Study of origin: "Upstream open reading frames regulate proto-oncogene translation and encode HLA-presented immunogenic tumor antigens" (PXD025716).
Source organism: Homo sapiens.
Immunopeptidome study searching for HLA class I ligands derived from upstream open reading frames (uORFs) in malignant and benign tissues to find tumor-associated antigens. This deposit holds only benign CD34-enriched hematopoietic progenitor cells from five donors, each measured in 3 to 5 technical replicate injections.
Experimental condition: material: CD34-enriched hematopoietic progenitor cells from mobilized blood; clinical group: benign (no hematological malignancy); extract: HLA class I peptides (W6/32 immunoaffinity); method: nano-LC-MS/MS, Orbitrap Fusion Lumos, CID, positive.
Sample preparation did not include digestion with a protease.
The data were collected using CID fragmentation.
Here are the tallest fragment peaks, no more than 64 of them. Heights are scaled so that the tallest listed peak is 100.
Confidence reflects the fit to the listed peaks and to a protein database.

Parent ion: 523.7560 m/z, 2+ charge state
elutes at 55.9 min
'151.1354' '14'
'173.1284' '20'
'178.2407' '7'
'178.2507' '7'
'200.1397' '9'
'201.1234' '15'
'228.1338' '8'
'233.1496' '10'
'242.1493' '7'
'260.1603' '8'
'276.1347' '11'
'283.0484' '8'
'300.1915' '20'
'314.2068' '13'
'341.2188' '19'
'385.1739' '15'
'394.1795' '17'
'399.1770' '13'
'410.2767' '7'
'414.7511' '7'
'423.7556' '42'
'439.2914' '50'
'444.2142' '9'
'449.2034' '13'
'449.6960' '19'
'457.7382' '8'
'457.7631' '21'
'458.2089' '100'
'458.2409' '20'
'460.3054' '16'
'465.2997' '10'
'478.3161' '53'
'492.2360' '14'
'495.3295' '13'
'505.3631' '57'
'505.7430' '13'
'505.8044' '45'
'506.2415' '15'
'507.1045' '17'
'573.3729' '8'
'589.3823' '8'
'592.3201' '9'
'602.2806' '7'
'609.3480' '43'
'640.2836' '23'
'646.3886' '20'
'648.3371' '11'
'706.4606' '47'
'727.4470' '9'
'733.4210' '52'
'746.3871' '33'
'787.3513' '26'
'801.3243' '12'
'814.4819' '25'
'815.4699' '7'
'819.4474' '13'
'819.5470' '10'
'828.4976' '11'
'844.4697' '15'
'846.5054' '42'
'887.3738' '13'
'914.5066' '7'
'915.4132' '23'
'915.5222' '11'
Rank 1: NHFPGSFQI (confidence 99%)
Mods: none; Cleavages seen: 4 of 8; Protein's organism: Homo sapiens; Measured neutral mass: 1045.497 Da; Order not shown by the fragments: N1-F3, P4-S6
What each peak is: 242.1493: y2-H2O | 260.1603: y2 | 385.1739: b7-H2O++ | 394.1795: b7++ | 399.1770: b3 | 449.2034: b8-H2O++ | 449.6960: b8-NH3++ | 458.2089: b8++ | 640.2836: b6 | 648.3371: y6 | 787.3513: b7 | 915.4132: b8
Probable co-eluting peptide: SLLSGRISTL (2+, m/z 523.81): 201.1234: b2 | 233.1496: y2 | 314.2068: b3 | 646.3886: y6 | 727.4470: b7 | 733.4210: y7 | 814.4819: b8 | 846.5054: y8 | 915.5222: b9